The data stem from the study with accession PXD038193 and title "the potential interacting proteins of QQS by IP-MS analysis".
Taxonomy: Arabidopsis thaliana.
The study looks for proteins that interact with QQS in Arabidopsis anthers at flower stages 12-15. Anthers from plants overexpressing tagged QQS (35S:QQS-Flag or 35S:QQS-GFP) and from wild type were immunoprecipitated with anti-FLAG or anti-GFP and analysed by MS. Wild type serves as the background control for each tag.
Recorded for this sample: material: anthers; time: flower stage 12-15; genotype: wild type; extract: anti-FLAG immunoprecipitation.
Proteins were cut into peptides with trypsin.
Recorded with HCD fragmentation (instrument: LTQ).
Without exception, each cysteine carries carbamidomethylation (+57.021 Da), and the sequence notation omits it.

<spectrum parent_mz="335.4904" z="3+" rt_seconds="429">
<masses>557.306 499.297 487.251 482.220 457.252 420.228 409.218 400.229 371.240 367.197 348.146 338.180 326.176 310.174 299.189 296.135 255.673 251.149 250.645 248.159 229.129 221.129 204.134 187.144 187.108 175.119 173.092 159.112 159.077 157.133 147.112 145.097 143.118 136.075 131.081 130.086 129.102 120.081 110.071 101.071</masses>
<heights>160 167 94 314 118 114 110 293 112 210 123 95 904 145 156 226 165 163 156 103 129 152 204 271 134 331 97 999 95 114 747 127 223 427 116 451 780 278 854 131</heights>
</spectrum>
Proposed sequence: HGTFHDYK (0.25) or other (0.75)
Annotation: imm H = 110.071 | y1-H2O = 129.102 | y1 = 147.112 | y1-NH3 = 130.086 | imm Y = 136.075 | imm F = 120.081 | b3 = 296.135 | y2 = 310.174 | b6²⁺ = 348.146